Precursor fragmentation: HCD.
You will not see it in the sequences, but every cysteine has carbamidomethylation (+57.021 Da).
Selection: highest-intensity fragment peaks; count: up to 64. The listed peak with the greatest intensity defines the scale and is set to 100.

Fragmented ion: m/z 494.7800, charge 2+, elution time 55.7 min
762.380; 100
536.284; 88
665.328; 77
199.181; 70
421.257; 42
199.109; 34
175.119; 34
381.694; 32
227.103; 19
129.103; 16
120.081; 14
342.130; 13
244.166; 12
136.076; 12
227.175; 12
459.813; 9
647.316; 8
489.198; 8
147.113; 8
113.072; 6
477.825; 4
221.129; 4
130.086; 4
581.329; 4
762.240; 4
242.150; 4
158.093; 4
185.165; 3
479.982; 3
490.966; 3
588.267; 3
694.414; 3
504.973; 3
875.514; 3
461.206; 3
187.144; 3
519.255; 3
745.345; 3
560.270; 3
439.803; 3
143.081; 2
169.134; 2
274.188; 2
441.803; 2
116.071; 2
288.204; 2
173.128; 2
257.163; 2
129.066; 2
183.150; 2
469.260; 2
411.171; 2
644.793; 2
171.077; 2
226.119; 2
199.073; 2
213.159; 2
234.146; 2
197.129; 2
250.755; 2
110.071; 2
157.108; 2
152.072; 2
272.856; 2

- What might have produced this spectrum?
  1. LLPEDFVR, probability 0.99

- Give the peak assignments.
  Imm-F = 120.081; y1-18 = 157.108; y1-17 = 158.093; y1 = 175.119; internal PE-28 = 199.109; a2 = 199.181; internal PE = 227.103; b2 = 227.175; y2-17 = 257.163; y2 = 274.188; internal PED = 342.130; y6^2+ = 381.694; y3 = 421.257; internal PEDF = 489.198; y4-17 = 519.255; y4 = 536.284; internal PEDFV = 588.267; y5-18 = 647.316; y5 = 665.328; y6 = 762.380

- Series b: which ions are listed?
  b2.

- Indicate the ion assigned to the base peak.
  m/z 762.380 is labelled y6, which refers to the last 6 residues (PEDFVR), charge 1+.

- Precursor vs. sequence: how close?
  The m/z should be 494.7767 in theory, so the error is +6.6 ppm.